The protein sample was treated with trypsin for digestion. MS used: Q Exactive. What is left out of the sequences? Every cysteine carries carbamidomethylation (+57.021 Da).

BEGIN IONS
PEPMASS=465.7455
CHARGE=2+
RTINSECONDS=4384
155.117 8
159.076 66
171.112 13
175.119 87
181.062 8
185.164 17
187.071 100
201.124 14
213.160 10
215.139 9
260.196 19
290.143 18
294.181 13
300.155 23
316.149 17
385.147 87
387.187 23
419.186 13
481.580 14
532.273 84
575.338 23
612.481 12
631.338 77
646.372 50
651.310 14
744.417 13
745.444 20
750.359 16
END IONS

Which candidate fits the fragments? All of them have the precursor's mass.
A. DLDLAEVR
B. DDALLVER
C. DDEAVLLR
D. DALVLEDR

Option: D; peptide: DALVLEDR.

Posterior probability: 0.90
Interpreted peaks: 175.119: y1+, 290.143: y2+, 419.186: y3+, 532.273: y4+, 631.338: y5+, 744.417: y6+, 187.071: b2+, 300.155: b3+, 159.076: a2+, 185.164: int. LV-CO, 213.160: int. LV